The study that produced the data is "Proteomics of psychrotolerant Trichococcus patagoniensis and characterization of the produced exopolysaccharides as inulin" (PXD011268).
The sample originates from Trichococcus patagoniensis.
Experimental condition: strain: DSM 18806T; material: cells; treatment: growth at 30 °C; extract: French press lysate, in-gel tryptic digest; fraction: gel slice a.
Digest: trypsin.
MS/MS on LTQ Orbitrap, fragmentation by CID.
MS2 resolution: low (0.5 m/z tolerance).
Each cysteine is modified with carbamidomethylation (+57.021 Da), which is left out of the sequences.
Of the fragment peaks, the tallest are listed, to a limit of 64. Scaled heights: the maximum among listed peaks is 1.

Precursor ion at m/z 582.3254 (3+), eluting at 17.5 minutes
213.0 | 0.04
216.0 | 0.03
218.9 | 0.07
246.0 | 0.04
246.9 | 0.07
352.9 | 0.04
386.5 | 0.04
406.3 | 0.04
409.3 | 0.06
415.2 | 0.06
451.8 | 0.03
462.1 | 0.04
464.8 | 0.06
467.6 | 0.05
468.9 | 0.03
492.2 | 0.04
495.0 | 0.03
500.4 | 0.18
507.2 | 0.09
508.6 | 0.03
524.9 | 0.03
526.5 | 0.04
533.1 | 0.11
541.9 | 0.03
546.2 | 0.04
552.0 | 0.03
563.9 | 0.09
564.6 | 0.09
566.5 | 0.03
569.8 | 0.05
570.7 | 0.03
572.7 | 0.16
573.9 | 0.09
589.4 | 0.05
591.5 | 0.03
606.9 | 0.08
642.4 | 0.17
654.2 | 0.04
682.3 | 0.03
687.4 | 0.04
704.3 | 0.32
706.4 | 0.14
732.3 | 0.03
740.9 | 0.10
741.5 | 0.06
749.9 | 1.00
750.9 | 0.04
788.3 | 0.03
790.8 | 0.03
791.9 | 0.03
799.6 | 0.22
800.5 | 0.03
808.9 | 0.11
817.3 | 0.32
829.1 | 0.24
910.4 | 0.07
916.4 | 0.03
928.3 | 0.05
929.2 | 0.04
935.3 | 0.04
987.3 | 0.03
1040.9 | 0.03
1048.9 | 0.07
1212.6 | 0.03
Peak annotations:
m/z 704.3: y6
m/z 817.3: y7
m/z 916.4: y8
m/z 987.3: y9
m/z 1212.6: y11
m/z 642.4: y12^2+
m/z 706.4: y13^2+
m/z 749.9: y14^2+
m/z 500.4: y14^3+
m/z 246.9: b2
m/z 462.1: b4
m/z 533.1: b5
m/z 829.1: b8
m/z 415.2: b8^2+
m/z 928.3: b9
m/z 464.8: b9^2+
m/z 740.9: y14-18^2+
m/z 218.9: a2
m/z 799.6: y15^2+ or b15^2+
Suggested sequence: FVSKAPQAVIDGEKQK
Confidence in the match: 99%
PTMs: none
Molecular formula: C78H129N21O24
Precursor error: +1.4 ppm
Intensity explained: 60%
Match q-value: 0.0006
Species: Trichococcus patagoniensis
Measured neutral mass: 1743.954 Da